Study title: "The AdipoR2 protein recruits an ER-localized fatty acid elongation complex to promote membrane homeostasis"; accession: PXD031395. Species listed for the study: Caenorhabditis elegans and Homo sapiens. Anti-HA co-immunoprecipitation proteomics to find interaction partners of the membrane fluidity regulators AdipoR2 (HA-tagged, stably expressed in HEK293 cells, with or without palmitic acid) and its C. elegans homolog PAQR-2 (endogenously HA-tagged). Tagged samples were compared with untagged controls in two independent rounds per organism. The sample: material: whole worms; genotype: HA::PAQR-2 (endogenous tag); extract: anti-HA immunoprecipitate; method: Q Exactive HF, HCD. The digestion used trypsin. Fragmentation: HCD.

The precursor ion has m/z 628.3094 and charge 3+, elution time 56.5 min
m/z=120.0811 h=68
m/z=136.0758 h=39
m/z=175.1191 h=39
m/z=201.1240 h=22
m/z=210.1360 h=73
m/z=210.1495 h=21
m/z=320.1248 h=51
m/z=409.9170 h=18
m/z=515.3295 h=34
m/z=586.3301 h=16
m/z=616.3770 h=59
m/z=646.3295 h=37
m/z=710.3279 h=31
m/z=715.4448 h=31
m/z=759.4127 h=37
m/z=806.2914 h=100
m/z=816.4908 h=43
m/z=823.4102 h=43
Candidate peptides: {"RPSSNC[Methylthio]DPYTVTGALVR at M+1": "good, 90%"}
Share of listed intensity explained: 48% | Bond coverage: 6 of 16 | Protein: Glutamine synthetase (gln-3, Q9U307) | Order not shown by the fragments: R1-D7, P8-Y9, G13-V16
Interpreted peaks: 175.1191 [y1], 515.3295 [y5], 616.3770 [y6], 715.4448 [y7], 816.4908 [y8], 806.2914 [b7], 201.1240 [internal-TV], 136.0758 [immonium Y]